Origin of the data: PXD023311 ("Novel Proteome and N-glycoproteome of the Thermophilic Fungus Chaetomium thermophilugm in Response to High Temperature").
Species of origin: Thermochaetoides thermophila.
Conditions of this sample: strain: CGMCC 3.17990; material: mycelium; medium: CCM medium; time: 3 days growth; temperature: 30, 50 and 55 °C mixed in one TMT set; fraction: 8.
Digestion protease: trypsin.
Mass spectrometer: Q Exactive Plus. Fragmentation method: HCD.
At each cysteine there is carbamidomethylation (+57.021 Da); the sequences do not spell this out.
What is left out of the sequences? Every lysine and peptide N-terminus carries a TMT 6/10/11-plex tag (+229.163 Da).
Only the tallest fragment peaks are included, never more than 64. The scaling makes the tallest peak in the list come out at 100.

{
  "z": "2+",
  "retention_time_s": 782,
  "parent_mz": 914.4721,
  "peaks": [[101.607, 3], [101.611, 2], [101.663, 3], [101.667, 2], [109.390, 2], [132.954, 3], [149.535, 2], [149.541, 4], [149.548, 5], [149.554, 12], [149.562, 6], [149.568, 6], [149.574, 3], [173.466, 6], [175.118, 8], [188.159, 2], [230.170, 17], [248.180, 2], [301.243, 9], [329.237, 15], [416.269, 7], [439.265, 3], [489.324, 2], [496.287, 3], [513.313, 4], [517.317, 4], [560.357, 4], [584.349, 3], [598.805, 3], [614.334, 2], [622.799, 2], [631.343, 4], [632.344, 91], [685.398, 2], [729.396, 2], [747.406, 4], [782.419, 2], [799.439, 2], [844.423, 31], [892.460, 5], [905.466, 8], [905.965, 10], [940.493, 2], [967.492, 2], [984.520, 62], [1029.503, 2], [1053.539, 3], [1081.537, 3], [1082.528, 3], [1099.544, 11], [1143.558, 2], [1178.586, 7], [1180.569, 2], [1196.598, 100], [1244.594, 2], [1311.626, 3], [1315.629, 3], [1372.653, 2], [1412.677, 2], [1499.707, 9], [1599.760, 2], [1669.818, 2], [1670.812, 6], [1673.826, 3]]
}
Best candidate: VSTDPDGQNTAGPAIR, probability 99%
Formula: C73[13C]4H127N22[15N]O28
Theoretical neutral mass: 1826.9325 Da
Precursor mass error: -1.6 ppm
Share of listed intensity explained: 81%
Cleavages seen: 12 of 15
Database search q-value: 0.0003
Taxon: Chaetomium thermophilum
Measured neutral mass: 1826.930 Da
Residues whose order the peaks leave open: G7-Q8, P13-I15
Annotation:
- 1196.598: y12
- 632.344: b4
- 984.520: y10
- 844.423: b6
- 230.170: tag ion
- 329.237: b1
- 1099.544: y11
- 905.965: prec-NH3++
- 1499.707: y15
- 301.243: a1
- 905.466: prec-H2O++
- 175.118: y1
- 1178.586: y12-H2O
- 416.269: b2
- 513.313: y5
- 517.317: b3
- 496.287: y5-NH3
- 598.805: y12++
- 1315.629: b11
- 1082.528: y11-NH3
- 1081.537: y11-H2O
- 439.265: y4-NH3
- 1311.626: y13
- 584.349: y6
- 1244.594: b10
- 1412.677: y14
- 1372.653: b12
- 685.398: y7
- 489.324: a3
- 614.334: b4-H2O
- 782.419: y8-NH3
- 729.396: b5
- 799.439: y8
- 1029.503: b8
- 967.492: y10-NH3